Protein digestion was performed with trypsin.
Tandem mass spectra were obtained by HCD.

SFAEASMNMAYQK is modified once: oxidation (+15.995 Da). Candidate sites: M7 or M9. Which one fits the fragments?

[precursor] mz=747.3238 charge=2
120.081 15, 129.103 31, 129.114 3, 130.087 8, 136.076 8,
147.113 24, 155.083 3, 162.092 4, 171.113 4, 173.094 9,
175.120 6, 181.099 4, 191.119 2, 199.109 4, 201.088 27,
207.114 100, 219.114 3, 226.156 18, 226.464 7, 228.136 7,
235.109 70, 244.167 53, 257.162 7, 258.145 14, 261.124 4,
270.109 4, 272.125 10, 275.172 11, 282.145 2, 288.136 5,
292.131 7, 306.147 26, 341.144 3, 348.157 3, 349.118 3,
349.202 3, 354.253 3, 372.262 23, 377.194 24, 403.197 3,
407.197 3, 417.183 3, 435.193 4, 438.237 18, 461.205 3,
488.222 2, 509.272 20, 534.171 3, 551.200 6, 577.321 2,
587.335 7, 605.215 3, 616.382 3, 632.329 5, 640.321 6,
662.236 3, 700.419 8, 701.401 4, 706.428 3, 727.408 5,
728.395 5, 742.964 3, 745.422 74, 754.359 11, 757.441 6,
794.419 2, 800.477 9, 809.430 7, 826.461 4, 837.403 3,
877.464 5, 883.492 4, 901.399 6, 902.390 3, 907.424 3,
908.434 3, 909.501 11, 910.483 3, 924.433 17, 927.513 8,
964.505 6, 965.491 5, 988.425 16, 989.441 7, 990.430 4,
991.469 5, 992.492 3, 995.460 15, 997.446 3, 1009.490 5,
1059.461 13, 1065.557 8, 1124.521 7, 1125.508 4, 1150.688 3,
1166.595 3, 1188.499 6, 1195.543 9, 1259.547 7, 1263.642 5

Ion evidence (y5 at 640.321 and y6 at 754.359) fits M7, not M9. So it is M7: SFAEASM(ox)NMAYQK.

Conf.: 0.99
Peak annotations: 120.081 = imm. F | 129.103 = y1-H2O | 130.087 = y1-NH3 | 136.076 = imm. Y | 147.113 = y1 | 207.114 = a2 | 235.109 = b2 | 257.162 = y2-H2O | 258.145 = y2-NH3 | 272.125 = AEA internal | 275.172 = y2 | 288.136 = b3-H2O | 306.147 = b3 | 348.157 = FAE internal | 349.118 = SM(ox)N internal | 407.197 = a4 | 417.183 = b4-H2O | 435.193 = b4 | 438.237 = y3 | 488.222 = b5-H2O | 509.272 = y4 | 640.321 = y5 | 754.359 = y6 | 901.399 = y7 | 924.433 = y8-CH4SO | 988.425 = y8 | 995.460 = y9-CH4SO | 1059.461 = y9 | 1188.499 = y10 | 1195.543 = y11-CH4SO | 1259.547 = y11